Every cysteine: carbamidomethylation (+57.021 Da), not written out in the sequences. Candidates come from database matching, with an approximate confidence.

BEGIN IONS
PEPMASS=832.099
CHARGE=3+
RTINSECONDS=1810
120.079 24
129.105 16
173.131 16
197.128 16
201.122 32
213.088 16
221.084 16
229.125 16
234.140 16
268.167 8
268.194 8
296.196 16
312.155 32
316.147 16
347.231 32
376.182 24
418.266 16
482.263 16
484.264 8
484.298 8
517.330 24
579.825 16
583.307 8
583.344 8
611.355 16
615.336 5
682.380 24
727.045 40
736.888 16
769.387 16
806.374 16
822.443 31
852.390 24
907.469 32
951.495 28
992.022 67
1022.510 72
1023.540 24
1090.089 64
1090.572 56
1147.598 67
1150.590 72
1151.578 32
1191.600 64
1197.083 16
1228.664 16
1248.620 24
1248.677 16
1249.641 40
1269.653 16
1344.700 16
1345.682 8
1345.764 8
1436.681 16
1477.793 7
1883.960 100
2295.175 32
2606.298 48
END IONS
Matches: {"ISDPVVAYRETIQAESSMVALSK": 0.99}
Mods: none
Calculated monoisotopic mass: 2493.2785 Da
Matched intensity: 50%
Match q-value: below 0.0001
Neutral mass: 2493.275 Da
Order not shown by the fragments: I1-S2, P4-V5, Y8-I12, S16-M18, L21-K23
Peak labels:
173.131  a2
197.128  internal-PV
201.122  b2
213.088  internal-DP
296.196  internal-PVV
312.155  internal-DPV
316.147  b3
347.231  y3
418.266  y4
517.330  y5
682.380  b7
736.888  b13^2+
822.443  y8
951.495  y9
992.022  y18^2+
1022.510  y10
1090.089  y20^2+
1147.598  y21^2+
1150.590  y11
1344.700  b12
1883.960  y17

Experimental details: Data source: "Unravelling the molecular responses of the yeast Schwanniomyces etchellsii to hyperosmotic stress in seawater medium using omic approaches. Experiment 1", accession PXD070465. Sample conditions: organism: Schwanniomyces etchellsii; strain: CECT 11406; material: yeast cells. Digestion: trypsin. The mass spectrometer was TripleTOF 6600+.